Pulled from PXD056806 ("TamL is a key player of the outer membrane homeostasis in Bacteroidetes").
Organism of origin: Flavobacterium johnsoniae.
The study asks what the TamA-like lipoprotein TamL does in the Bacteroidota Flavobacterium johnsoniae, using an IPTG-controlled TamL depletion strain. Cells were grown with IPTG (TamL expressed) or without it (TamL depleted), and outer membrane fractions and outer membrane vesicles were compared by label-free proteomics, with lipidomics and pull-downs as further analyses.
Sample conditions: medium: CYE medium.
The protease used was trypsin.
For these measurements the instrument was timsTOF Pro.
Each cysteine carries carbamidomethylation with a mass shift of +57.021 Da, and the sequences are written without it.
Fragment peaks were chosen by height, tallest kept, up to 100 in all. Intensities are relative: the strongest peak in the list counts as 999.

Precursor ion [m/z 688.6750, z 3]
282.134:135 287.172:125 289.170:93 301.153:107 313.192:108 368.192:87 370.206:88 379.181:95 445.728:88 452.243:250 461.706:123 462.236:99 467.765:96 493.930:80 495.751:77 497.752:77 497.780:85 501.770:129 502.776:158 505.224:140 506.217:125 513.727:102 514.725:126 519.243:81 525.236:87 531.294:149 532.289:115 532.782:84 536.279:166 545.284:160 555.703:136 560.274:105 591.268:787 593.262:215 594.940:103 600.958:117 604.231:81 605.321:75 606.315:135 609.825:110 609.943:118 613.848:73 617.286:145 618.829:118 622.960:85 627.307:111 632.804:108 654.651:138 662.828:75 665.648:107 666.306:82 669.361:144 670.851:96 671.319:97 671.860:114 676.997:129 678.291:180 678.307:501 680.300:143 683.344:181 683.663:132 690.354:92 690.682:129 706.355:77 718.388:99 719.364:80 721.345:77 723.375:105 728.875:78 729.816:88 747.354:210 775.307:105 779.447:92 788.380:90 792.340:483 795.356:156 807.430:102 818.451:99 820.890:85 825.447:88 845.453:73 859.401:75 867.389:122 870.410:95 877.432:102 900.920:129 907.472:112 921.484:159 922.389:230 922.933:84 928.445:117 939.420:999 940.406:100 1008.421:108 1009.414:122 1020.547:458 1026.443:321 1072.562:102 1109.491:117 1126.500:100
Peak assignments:
591.268	y5+
678.291	y6+ +S
792.340	y7+ +N
939.420	y8+ +F
1026.443	y9+ +S
513.727	y9++
313.192	b3+ +ALQ
370.206	b4+ +G
669.361	b7+ +TTP
825.447	b9+ +GV
775.307	y7-NH3+
922.389	y8-NH3+
1008.421	y9-H2O+
1009.414	y9-NH3+
788.380	y15-H2O++
867.389	y17-H2O++
807.430	b9-H2O+
921.484	b10-H2O+
1020.547	b11-H2O+
301.153	internal NVS
368.192	internal PGVN
Proposed peptides:
#1 ALQGTTPGVNVSFNSGNMNR [90%]
Elemental formula: C85H138N28O30S
Theoretical neutral mass: 2062.9854 Da
Precursor error: +8.6 ppm
Share of listed intensity explained: 35%
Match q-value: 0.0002
Protein's organism: Flavobacterium johnsoniae
Order taken from the database: A1-Q3, T5-P7, G8-V9, N10-V11, G16-R20